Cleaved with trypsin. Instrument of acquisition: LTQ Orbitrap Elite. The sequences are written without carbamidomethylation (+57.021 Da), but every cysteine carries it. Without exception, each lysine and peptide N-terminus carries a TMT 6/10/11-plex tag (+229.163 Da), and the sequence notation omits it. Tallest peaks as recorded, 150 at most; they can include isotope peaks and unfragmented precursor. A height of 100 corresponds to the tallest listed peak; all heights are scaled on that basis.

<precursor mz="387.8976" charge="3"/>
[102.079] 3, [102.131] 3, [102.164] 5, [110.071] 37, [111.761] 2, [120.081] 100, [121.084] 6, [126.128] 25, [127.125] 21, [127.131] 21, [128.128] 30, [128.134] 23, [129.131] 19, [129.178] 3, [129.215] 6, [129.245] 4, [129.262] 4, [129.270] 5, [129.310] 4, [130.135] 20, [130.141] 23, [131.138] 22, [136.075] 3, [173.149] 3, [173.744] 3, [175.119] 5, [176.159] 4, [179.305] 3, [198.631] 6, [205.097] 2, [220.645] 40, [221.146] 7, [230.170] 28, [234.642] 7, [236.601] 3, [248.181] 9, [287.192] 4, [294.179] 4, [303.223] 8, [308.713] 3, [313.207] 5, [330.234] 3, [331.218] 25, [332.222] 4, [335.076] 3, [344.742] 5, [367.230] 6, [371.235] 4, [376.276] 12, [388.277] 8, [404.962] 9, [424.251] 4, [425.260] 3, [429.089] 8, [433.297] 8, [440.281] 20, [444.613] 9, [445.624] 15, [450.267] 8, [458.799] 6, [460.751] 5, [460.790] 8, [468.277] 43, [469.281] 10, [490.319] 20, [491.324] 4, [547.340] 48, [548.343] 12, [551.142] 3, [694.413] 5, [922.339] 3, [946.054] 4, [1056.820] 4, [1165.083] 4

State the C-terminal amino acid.
Lysine [K].

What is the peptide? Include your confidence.
THFGGGK [confident]

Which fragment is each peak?
110.07 immonium H, 120.08 immonium F, 121.08 immonium F iso1, 126.13 tag reporter, 127.13 tag reporter, 127.13 tag reporter, 128.13 tag reporter, 128.13 tag reporter, 129.13 tag reporter, 130.14 tag reporter, 130.14 tag reporter, 131.14 tag reporter, 205.10 int. FG, 230.17 cleaved tag, 234.64 b2^2, 303.22 a1, 331.22 b1, 332.22 b1 iso1, 376.28 y1, 433.30 y2, 440.28 a2, 450.27 b2-H2O, 468.28 b2, 469.28 b2 iso1, 490.32 y3, 491.32 y3 iso1, 547.34 y4, 548.34 y4 iso1, 694.41 y5